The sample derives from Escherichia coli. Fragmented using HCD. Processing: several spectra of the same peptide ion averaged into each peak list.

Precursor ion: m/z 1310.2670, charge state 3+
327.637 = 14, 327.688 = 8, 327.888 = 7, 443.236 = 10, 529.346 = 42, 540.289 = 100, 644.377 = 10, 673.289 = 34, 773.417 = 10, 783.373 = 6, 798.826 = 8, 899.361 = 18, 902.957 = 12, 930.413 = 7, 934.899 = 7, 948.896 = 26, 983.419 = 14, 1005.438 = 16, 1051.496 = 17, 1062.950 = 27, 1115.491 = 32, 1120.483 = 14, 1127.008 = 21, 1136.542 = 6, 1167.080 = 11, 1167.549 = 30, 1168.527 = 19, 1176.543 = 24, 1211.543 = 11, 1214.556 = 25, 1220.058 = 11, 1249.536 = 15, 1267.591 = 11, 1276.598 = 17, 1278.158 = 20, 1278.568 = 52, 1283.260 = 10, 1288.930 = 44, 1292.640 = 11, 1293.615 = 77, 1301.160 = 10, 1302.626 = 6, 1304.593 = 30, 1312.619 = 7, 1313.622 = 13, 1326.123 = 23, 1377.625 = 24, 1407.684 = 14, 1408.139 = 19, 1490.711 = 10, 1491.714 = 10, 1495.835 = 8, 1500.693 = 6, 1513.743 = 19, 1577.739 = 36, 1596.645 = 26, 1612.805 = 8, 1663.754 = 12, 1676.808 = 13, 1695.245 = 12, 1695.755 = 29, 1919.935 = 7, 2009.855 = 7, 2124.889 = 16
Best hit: TREGNDFYHEMTDSNVIDKVSLVYGQM[Oxidation]NEPPGNR
Certainty: high, 99%
Molecular formula: C166H254N48O59S2; Monoisotopic mass: 3927.7792 Da; Intensity explained: 71%; Cleavages seen: 19 of 33; Protein match: ATP synthase subunit beta (atpD, P0ABB4); Location: 184-217; Stretches of unproven order: T1-D6, F7-Y8, M11-D13, S14-N15, G25-Q26, N28-E29, P31-R34
Peaks accounted for: 443.236 y4, 540.289 y5, 673.289 b6, 783.373 y7, 798.826 b13++, 899.361 b15++, 902.957 y16++, 930.413 y8, 948.896 b16++, 983.419 b8, 1005.438 b17++, 1051.496 y10-CH4SO, 1062.950 b18++, 1115.491 y10, 1120.483 b9, 1127.008 b19++, 1167.080 y21++, 1176.543 b20++, 1211.543 b21-NH3++, 1214.556 y11-CH4SO, 1220.058 b21++, 1249.536 b10, 1267.591 b22-H2O++, 1276.598 b22++, 1278.568 y11, 1288.930 p-CH4SO+++, 1304.593 p-NH3+++, 1313.622 y12-CH4SO, 1326.123 b23++, 1377.625 y12, 1490.711 y13, 1491.714 y13 isotope, 1513.743 y14-CH4SO, 1577.739 y14, 1596.645 b13, 1612.805 y15-CH4SO, 1676.808 y15, 1695.245 b29++, 1695.755 b29++ isotope, 1919.935 y17, 2009.855 b17, 2124.889 b18